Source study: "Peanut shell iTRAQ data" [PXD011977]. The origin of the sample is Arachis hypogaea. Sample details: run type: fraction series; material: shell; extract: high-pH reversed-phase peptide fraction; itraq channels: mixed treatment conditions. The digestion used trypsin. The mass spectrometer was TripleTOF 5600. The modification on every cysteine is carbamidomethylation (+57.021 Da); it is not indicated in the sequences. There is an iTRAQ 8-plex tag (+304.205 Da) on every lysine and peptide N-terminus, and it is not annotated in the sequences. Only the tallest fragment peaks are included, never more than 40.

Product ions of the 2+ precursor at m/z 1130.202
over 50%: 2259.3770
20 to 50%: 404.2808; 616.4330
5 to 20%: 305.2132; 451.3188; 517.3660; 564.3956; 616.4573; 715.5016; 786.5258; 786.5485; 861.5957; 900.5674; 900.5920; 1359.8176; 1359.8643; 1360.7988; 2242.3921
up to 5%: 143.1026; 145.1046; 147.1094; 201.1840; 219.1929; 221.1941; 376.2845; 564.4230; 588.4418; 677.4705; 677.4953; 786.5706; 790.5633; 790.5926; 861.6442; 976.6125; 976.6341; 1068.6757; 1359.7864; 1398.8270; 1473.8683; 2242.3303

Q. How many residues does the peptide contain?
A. The peptide has 16 residues.

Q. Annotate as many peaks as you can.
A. 305.2132 = intact tag, 376.2845 = a1, 404.2808 = b1, 451.3188 = y1, 517.3660 = b2, 564.3956 = y2, 588.4418 = a3, 616.4330 = b3, 677.4953 = y3, 715.5016 = b4, 786.5485 = b5, 790.5633 = y4, 861.5957 = y5, 900.5920 = b6, 976.6341 = y6, 1068.6757 = b8, 1359.8176 = y10, 1473.8683 = y11

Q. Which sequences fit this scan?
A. VLVVANPANTN[Deamidated]ALILK (confidence 98%)